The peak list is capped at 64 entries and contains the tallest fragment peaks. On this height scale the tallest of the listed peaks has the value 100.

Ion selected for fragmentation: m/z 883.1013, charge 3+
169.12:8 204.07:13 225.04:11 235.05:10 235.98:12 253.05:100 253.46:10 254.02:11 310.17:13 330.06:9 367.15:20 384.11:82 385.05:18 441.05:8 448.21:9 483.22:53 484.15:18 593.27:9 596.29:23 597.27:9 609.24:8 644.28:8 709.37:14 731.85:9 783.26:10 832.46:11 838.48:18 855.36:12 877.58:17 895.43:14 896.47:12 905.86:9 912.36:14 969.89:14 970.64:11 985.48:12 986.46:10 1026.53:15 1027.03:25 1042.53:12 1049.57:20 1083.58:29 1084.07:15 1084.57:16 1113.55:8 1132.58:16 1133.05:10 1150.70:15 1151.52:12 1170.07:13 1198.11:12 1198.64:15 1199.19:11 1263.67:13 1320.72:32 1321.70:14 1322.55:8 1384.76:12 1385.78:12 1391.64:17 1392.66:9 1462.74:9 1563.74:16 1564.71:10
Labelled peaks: [(204.07, "y1 +K[Carbamidomethyl]"), (367.15, "y2 +Y"), (609.24, "y4 +EL"), (855.36, "y6 +MD"), (912.36, "y7 +G"), (1049.57, "y8 +H"), (1263.67, "y10 +IT"), (1320.72, "y11 +G"), (441.05, "y11(3+)"), (1391.64, "y12 +A"), (1462.74, "y13 +A"), (731.85, "y13(2+)"), (1563.74, "y14 +T"), (905.86, "y16(2+) +FV"), (969.89, "y17(2+) +E"), (1026.53, "y18(2+) +L"), (1133.05, "y20(2+) +VL"), (1198.11, "y21(2+) +M"), (253.05, "b2 +DH"), (384.11, "b3 +M"), (483.22, "b4 +V"), (596.29, "b5 +L"), (709.37, "b6 +L"), (838.48, "b7 +E"), (985.48, "b8 +F"), (593.27, "b10(2+) +VT"), (1384.76, "b13 +AAG"), (895.43, "y7-NH3"), (235.05, "b2-H2O"), (225.04, "a2"), (385.05, "b3+i"), (484.15, "b4+i"), (597.27, "b5+i"), (1321.70, "y11+i"), (1385.78, "b13+i"), (1392.66, "y12+i"), (1564.71, "y14+i")]
Candidate: DHMVLLEFVTAAGITHGMDELYK[Carbamidomethyl] (weak, 40%); alternatively DHMVLLEFVTAAGITHGMDE[Carbamidomethyl]LYK (very weak, 30%)
The doubt is over which residue is modified.
Precursor neutral mass: 2646.282 Da

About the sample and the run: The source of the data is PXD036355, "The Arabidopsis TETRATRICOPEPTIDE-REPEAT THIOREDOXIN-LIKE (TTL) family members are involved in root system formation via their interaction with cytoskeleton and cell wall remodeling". Sampled organism(s): Arabidopsis thaliana. The study examines how TTL3 and related TTL family members in Arabidopsis control lateral root formation, brassinosteroid response and cell wall properties. For proteomics, TTL3-GFP complexes were immunoprecipitated from seedlings and compared with free GFP controls to identify interacting proteins. Sample conditions: material: seedlings (2-week-old); extract: anti-GFP immunoprecipitate. The protease used was trypsin. Acquired on Orbitrap Fusion. Expect fragment mass errors of up to 0.5 m/z.